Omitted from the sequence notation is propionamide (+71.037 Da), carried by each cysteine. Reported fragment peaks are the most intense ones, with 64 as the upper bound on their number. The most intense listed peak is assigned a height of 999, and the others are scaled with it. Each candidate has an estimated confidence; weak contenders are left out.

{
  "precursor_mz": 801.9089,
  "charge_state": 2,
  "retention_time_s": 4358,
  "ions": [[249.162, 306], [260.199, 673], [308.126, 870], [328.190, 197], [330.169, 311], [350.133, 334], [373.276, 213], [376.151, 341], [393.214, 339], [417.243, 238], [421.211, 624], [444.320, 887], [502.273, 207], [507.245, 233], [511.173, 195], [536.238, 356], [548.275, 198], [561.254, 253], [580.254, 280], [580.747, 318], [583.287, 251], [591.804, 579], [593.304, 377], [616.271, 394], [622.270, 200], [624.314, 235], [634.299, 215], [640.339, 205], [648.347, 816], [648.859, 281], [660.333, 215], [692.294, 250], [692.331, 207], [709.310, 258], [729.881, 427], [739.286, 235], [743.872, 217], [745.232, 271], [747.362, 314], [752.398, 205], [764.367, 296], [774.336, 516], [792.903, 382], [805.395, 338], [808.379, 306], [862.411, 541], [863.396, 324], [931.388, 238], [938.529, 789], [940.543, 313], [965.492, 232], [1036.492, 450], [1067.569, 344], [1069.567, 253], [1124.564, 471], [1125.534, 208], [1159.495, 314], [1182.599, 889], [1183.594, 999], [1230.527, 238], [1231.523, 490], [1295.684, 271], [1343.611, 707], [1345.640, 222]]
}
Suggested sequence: SGYIDEHELDALLK [high]
PTMs: none
Precursor mass error: +6.0 ppm
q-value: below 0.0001
Protein match: Calretinin (CALB2, P22676)
Location: 212-225
Neutral mass: 1601.803 Da
Order not fixed by the main ion series: S1-G2, H7-E8, L9-D10, L13-K14
Labelled peaks: 260.199: y2; 308.126: b3; 373.276: y3; 393.214: a4; 421.211: b4; 444.320: y4; 536.238: b5; 580.254: b10(2+); 583.287: y10-NH3(2+); 591.804: y10(2+); 648.347: y11(2+); 729.881: y12(2+); 792.903: prec-H2O(2+); 931.388: b8; 938.529: y8; 1067.569: y9; 1159.495: b10; 1182.599: y10; 1183.594: y10+i; 1230.527: b11; 1295.684: y11; 1343.611: b12

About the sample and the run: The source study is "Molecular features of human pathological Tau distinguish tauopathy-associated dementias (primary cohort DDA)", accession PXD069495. Sample origin: Homo sapiens. Recorded for this sample: material: cerebral cortex; clinical group: chronic traumatic encephalopathy; extract: sarkosyl-insoluble fraction. Proteins were subjected to digestion with trypsin. Note that the instrument was timsTOF Pro.